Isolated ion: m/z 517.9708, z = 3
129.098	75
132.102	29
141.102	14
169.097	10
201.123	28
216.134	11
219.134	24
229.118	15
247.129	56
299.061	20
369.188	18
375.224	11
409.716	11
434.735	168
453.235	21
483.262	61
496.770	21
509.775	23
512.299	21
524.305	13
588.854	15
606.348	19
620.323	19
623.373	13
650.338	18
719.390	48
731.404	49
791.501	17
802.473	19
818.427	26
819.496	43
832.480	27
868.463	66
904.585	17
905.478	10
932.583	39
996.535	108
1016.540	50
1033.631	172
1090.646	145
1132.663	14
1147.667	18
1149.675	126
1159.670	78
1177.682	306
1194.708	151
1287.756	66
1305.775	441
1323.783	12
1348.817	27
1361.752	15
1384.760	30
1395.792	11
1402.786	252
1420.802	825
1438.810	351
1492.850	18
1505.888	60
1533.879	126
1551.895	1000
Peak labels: y1 +L at 132.102 | y2 +D at 247.129 | y3 +K at 375.224 | y6 +TGS at 620.323 | y8 +VI at 832.480 | y13 at 1395.792 | b4 at 524.305 | b5 +V at 623.373 | b7 +PV at 819.496 | b8 +I at 932.583 | b9 +T at 1033.631 | b10 +G at 1090.646 | b11 +S at 1177.682 | b12 +K at 1305.775 | b13 +D at 1420.802 | y2-H2O at 229.118 | b5-NH3 at 606.348 | b7-NH3 at 802.473 | b11-H2O at 1159.670 | b12-H2O at 1287.756 | b13-H2O at 1402.786 | a7 at 791.501 | a8 at 904.585 | parent-NH3+++ at 512.299 | parent at 1551.895 | int. SK at 216.134
Peptide matches:
1. RPRNVPVITGSKDL: 99%
Calculated monoisotopic mass: 1550.8893 Da | Intensity explained: 67% | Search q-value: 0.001 | Protein match: Prohibitin 1 (PHB1, P35232)

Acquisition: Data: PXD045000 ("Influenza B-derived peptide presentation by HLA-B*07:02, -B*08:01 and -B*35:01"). The sample is from Homo sapiens. The sample: strain: C1R.B*07:02; material: B-lymphoblastoid cells; genotype: transfected with HLA-B*07:02; treatment: uninfected; extract: HLA class I peptides immunopurified with W6/32 antibody; fraction: pool 5. Digestion enzyme: none used. Instrument for these spectra: Q Exactive.